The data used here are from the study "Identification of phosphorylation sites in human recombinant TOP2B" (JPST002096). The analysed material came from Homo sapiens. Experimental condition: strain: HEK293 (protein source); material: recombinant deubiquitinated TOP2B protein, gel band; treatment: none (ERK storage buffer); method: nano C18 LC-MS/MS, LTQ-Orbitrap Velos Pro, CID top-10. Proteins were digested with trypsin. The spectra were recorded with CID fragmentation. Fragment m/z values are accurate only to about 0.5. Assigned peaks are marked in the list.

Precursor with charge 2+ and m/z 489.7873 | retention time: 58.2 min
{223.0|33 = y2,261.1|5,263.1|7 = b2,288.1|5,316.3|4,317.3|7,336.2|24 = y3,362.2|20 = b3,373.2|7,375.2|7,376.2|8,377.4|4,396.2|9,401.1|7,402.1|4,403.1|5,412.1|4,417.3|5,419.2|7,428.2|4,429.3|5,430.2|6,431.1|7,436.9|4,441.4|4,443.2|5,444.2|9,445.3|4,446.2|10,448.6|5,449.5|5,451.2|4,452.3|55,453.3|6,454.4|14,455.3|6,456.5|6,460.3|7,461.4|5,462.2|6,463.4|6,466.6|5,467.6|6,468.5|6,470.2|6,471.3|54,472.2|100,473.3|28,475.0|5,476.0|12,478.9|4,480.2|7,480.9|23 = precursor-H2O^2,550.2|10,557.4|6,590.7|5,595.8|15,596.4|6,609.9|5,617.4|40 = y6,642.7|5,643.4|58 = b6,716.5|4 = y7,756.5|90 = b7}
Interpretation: VYVPALIFG - 0.98
Mods: none
Precursor error: +1.5 ppm
Matched intensity: 35%
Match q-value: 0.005
From protein: DNA topoisomerase 2-beta (TOP2B, Q02880)
Protein's organism: Homo sapiens
Precursor neutral mass: 977.560 Da